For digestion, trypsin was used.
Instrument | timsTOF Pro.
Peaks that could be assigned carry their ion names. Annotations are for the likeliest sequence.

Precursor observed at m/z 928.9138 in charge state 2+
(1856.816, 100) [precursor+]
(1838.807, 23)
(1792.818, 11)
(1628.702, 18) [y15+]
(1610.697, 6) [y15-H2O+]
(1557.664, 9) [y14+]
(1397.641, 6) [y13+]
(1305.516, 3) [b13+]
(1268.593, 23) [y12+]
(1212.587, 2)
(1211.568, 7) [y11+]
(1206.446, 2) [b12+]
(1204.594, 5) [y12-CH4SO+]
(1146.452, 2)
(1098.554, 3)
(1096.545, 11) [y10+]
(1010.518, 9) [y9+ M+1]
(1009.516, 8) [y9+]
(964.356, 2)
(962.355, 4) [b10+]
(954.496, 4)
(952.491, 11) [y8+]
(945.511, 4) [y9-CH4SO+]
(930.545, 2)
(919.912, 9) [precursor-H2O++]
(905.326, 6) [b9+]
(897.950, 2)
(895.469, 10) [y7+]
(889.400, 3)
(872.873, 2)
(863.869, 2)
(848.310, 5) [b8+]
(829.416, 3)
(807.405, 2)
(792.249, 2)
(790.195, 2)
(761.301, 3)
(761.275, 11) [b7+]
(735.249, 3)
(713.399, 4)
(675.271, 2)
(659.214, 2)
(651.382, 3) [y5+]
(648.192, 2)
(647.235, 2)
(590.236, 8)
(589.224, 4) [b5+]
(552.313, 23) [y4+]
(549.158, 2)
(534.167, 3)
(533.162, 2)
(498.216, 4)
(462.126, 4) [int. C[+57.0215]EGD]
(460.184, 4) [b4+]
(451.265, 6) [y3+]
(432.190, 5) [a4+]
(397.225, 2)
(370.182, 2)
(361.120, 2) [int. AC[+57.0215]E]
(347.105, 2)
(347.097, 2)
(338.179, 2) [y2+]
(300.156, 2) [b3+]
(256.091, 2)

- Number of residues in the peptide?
  The peptide has 17 residues.

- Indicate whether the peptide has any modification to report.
  Yes, it is modified: carbamidomethylation on C4 and oxidation on M12.

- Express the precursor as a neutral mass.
  1855.813 Da, the result of (m/z minus 1.00728) times 2.

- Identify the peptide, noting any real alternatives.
  IDAC[+57.0215]EGDSGGPM[+15.9949]VTLYR
How sure: almost certain

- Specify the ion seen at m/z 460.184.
  m/z 460.184 is due to b4+, that is, the first 4 residues (IDAC), charge 1+.